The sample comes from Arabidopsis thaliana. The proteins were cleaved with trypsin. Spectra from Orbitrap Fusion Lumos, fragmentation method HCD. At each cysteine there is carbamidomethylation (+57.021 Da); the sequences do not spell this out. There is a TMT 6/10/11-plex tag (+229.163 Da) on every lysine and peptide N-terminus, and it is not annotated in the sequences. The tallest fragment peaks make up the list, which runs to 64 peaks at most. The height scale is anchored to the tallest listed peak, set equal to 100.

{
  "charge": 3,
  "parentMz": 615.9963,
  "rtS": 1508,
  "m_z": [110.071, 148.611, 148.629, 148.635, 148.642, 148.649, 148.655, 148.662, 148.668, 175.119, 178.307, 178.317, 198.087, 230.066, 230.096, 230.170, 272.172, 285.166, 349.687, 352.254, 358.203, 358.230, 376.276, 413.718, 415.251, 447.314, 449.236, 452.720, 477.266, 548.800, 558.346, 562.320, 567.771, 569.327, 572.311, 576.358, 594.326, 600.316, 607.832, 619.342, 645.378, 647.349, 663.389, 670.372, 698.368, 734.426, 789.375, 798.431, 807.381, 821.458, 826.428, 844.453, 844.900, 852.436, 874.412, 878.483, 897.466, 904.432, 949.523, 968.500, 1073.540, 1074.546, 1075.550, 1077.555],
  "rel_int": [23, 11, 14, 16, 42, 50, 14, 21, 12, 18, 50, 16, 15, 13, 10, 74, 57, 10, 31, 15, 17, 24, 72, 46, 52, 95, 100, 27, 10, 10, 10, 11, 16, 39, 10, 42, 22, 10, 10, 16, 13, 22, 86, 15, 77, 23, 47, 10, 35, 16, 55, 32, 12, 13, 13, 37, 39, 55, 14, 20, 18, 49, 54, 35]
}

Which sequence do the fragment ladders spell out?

Precursor m/z 615.9963 at 3+ works out to 1844.967 Da neutral mass.

y series, read from the C-terminus, beginning at water plus a proton (19.018):
y1 376.276: +357.258 = K(+229.16)
y2 447.314: +71.038 = A
y3 576.358: +129.044 = E
y4 663.389: +87.031 = S
y5 734.426: +71.037 = A
y6 821.458: +87.032 = S
y7 878.483: +57.025 = G
y8 949.523: +71.040 = A
Subtracting the last y ion from MH+: 896.45 = a stretch of undetermined residues

b series, read from the N-terminus, beginning at a proton (1.007):
b1 358.230: +357.223 = Q with the terminal +229.16
b2 415.251: +57.021 = G
b4 569.327: +154.076 = a mass that would fit G + P
b5 698.368: +129.041 = E
b6 826.428: +128.060 = Q
b7 897.466: +71.038 = A
b8 968.500: +71.034 = A

Combined: QG<154.076>EQAAGSASEAK. These steps give only the mass of each gap.

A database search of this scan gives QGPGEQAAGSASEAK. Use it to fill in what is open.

154.076: PG, 154.074 by calculation
The whole peptide comes to 1844.963 Da, against 1844.967 measured.

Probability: 99%
Fragment annotation: y1 +K at 376.276, y2 +A at 447.314, y3 +E at 576.358, y4 +S at 663.389, y5 +A at 734.426, y6 +S at 821.458, y7 +G at 878.483, y8 +A at 949.523, b1 +Q at 358.230, b2 +G at 415.251, b4 +PG at 569.327, b5 +E at 698.368, b6 +Q at 826.428, b7 +A at 897.466, b8 +A at 968.500, y3-H2O at 558.346, y4-H2O at 645.378, a5 at 670.372, a6 at 798.431, whole tag at 230.170